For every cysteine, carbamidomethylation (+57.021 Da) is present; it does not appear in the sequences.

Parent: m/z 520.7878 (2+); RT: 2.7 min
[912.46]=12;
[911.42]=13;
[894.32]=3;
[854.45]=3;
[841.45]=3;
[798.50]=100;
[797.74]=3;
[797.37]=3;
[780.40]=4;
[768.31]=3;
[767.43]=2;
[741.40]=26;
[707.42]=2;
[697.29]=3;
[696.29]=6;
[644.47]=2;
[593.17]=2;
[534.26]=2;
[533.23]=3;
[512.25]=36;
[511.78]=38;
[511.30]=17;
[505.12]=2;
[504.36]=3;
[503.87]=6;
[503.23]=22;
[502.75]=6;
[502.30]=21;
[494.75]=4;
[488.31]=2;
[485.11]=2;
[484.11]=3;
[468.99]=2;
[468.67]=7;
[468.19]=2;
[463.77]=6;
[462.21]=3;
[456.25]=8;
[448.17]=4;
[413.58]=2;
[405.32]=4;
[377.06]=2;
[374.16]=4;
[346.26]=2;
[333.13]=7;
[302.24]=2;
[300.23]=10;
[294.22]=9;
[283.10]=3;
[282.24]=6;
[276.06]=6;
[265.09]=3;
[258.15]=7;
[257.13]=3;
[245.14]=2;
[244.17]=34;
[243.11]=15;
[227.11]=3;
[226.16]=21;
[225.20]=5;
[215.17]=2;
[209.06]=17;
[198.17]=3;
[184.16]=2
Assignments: 276.06 -> y2, 377.06 -> y3, 448.17 -> y4, 644.47 -> y6, 741.40 -> y7, 798.50 -> y8, 243.11 -> b2, 300.23 -> b3, 894.32 -> b9, 258.15 -> y2-H2O, 780.40 -> y8-H2O, 225.20 -> b2-H2O, 226.16 -> b2-NH3, 282.24 -> b3-H2O, 215.17 -> a2, 511.78 -> prec-H2O++
Best candidate: NKGPPVATEK (prob. 99%)
Chemical formula: C45H77N13O15; Intensity explained: 45%; Cleavages seen: 7 of 9; Protein: Calmodulin (AB1Y20_006987, A0AB34IZV6); Protein positions: 1219-1228; Organism: Prymnesium parvum; Observed mass: 1039.561 Da; Stretches of unproven order: N1-K2, P5-V6

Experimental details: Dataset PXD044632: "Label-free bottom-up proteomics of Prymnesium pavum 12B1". The biological source of the sample is Prymnesium parvum. Proteolytic enzyme: trypsin. Fragmentation: CID; instrument: Orbitrap Fusion. Expect fragment mass errors of up to 0.5 m/z.